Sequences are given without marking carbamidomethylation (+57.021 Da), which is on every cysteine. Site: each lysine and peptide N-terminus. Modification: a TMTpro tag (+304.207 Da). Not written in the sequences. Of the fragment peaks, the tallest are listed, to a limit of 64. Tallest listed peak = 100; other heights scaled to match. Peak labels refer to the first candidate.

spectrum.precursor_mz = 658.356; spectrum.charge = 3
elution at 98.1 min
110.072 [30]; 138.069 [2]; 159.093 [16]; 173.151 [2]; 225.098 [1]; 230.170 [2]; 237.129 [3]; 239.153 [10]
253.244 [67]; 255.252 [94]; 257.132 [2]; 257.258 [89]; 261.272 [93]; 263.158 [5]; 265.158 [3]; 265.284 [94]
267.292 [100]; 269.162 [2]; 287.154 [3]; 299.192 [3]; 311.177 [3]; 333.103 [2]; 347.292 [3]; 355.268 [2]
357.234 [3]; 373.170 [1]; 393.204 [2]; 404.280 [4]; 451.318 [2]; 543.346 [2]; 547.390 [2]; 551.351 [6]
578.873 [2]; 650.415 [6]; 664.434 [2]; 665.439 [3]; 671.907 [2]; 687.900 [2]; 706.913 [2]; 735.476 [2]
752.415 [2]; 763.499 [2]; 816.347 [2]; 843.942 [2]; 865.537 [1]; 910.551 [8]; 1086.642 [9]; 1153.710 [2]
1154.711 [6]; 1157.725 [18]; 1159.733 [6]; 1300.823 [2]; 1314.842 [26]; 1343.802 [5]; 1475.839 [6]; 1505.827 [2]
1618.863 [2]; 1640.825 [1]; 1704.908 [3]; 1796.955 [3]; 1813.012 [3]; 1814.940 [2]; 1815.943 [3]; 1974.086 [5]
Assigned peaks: 269.16: y(2), 816.35: y(6), 1157.73: b(5), 1343.80: b(6), 752.42: b(7)^2, 1704.91: b(9), 110.07: immonium H, 159.09: immonium W
Likeliest peptide: KTFTAWCNSHL [tentative, 40%]
Observed mass: 1972.046 Da

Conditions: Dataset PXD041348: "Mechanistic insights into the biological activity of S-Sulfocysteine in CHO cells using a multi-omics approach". Organism of origin: Cricetulus griseus. Experimental condition: run type: fraction series; strain: CHO-K1 GS; material: cells; extract: tryptic peptides, high pH reversed-phase fraction; fraction: fraction 4. Digestion protease: trypsin. Acquired on timsTOF Pro.